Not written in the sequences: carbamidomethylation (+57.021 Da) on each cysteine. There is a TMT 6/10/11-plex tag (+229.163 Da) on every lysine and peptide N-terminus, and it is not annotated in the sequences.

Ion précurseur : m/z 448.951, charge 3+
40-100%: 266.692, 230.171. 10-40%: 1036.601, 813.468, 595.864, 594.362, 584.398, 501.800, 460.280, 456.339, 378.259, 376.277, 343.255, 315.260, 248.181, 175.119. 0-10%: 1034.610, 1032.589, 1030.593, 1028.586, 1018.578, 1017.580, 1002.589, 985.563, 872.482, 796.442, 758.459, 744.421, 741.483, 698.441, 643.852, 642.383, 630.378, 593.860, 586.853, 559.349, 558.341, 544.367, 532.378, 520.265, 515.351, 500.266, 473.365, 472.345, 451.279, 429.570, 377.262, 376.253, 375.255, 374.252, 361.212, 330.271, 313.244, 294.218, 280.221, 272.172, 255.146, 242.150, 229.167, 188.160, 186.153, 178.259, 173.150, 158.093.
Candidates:
1. ILQNDKR: 99%
Calculated mass: 1343.8291 Da; Explained intensity: 56%; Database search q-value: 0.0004; Residues whose order the peaks leave open: none
Ions assigned: 158.093 [y1-17] | 175.119 [y1] | 230.171 [intact tag] | 242.150 [int. LQ] | 266.692 [y2^2] | 315.260 [a1] | 343.255 [b1] | 456.339 [b2] | 501.800 [y6^2] | 515.351 [y2-17] | 532.378 [y2] | 584.398 [b3] | 630.378 [y3-17] | 698.441 [b4] | 744.421 [y4-17] | 796.442 [b5-17] | 813.468 [b5] | 872.482 [y5-17] | 985.563 [y6-17] | 1002.589 [y6]

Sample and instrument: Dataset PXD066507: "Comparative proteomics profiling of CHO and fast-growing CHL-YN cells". Taxon: Cricetulus griseus. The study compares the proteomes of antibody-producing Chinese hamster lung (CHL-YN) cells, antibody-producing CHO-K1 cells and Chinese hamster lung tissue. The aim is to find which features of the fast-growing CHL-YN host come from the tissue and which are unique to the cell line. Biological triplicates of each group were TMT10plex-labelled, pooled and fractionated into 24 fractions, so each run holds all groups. Digestion protease: trypsin. Instrument = Orbitrap Fusion Lumos; fragmentation = HCD.